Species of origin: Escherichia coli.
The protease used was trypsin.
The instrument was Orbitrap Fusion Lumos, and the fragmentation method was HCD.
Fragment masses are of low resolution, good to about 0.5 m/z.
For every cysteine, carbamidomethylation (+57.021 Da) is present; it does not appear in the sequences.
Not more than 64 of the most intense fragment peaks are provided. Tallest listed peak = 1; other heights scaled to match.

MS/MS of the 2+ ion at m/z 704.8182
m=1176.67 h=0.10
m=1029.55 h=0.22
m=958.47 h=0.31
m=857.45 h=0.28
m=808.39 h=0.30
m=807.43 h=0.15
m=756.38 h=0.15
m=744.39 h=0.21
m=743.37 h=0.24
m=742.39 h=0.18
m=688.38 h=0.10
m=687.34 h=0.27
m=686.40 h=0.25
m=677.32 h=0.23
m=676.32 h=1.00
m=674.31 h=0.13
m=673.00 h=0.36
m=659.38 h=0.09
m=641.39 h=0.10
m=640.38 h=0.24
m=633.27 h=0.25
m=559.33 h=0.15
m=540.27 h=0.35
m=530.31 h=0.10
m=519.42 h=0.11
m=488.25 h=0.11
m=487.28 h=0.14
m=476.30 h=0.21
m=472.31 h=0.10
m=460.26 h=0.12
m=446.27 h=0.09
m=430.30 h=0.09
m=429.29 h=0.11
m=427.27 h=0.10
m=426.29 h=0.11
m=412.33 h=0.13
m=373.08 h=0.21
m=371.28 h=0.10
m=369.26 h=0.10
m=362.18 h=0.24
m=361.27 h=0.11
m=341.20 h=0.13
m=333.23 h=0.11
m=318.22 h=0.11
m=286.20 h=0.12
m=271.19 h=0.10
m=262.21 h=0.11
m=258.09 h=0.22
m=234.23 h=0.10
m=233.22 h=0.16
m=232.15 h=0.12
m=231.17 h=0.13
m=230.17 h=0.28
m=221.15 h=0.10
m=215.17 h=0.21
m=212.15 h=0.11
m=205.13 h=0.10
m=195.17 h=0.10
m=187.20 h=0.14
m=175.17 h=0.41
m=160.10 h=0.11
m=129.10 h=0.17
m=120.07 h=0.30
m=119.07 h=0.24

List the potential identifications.
MTFATTTDGNHGR - 99%

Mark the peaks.
175.17 [y1]; 540.27 [y5]; 958.47 [y9]; 120.07 [immonium F]; 857.45 [y8]; 362.18 [b3-H2O]; 1029.55 [y10]; 215.17 [b2-H2O or y2-NH3]; 233.22 [b2]; 756.38 [y7]; 232.15 [y2]; 429.29 [y8++]; 369.26 [y3]; 1176.67 [y11]; 205.13 [a2]